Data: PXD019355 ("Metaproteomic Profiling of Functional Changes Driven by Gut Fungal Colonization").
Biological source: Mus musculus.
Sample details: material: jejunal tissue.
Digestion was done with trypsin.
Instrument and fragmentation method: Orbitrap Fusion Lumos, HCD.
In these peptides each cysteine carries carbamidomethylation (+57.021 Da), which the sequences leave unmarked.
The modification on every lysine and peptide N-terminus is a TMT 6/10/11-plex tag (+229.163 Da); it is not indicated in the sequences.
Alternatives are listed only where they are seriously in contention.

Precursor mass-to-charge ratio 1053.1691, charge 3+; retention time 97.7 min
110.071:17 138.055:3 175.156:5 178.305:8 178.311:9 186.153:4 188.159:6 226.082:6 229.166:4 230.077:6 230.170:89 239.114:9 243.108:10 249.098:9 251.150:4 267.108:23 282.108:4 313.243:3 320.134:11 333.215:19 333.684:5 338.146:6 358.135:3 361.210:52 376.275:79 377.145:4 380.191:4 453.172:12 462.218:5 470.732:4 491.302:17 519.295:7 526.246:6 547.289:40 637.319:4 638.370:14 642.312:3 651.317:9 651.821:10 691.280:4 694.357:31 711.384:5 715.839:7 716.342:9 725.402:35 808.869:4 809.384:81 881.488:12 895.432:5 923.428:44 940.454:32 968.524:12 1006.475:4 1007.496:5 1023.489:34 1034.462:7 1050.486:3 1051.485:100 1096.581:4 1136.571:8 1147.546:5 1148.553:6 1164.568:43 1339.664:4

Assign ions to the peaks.
ion	m/z
Imm-H	110.071
int DN	230.077
whole tag	230.170
int HE-CO	239.114
int NQ	243.108
int HE-H2O	249.098
int IH	251.150
int HE	267.108
int HEA-H2O	320.134
a1	333.215
int HEA	338.146
int DNQ	358.135
b1	361.210
y1	376.275
int FDN	377.145
int IHE	380.191
int HEAD	453.172
y2	491.302
a2	519.295
b2	547.289
y3	638.370
b8-H2O 2+	642.312
b8 2+	651.317
b8 2+ iso1	651.821
b3	694.357
b9 2+	715.839
b9 2+ iso1	716.342
y4	725.402
b11 2+	808.869
b4	809.384
y6	881.488
a5	895.432
b5	923.428
y7	968.524
a6	1023.489
b6-NH3	1034.462
b6	1051.485
y8	1096.581
a7	1136.571
b7-NH3	1147.546
b7-NH3 iso1	1148.553
b7	1164.568
y10	1339.664

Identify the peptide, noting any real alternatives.
MWFDNQIHEADTTENQSGVSFDK (confidence 99%)

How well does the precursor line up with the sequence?
theoretical_mz=1053.1694; error=-0.3 ppm.

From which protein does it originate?
Sodium/potassium-transporting ATPase subunit alpha-1 (Atp1a1, Q8VDN2), residues 391 to 413.